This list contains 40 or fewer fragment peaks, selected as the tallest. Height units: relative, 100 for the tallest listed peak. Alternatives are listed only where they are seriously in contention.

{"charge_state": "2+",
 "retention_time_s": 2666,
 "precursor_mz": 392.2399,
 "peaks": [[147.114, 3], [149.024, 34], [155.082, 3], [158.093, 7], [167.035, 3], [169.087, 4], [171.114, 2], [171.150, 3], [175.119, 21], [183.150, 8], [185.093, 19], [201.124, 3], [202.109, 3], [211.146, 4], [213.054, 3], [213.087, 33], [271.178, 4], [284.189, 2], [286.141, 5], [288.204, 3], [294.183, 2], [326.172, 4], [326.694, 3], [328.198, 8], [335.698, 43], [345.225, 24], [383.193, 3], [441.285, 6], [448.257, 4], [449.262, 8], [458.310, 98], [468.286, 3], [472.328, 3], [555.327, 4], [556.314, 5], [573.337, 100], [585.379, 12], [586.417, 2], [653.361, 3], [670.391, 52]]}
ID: LPDLGLR (99%)
Mods: none | Calculated monoisotopic mass: 782.4650 Da | Source protein: Pyruvate carboxylase, mitochondrial (PC, P11498) | Species: Homo sapiens | Neutral mass: 782.465 Da
Ion assignments:
158.09,y1-NH3
171.11,int LG
175.12,y1
183.15,a2
185.09,int PD-CO
211.15,b2
213.09,int PD
271.18,y2-NH3
286.14,int DLG
288.20,y2
326.17,b3
326.69,y6-H2O++
328.20,y3-NH3
335.70,y6++
345.23,y3
383.19,int PDLG
441.29,y4-NH3
458.31,y4
555.33,y5-H2O
556.31,y5-NH3
573.34,y5
653.36,y6-NH3
670.39,y6

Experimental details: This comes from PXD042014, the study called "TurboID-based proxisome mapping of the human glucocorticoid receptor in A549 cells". The sample under study is from Homo sapiens. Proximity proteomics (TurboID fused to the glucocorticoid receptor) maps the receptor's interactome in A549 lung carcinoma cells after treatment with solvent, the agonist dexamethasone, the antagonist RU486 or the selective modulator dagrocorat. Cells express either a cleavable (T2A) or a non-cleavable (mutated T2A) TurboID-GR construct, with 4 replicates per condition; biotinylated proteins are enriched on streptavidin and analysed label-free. Recorded for this sample: strain: A549; material: cells; extract: streptavidin pull-down of biotinylated proteins. The protein sample was treated with trypsin for digestion. Data were collected with HCD fragmentation on Q Exactive HF.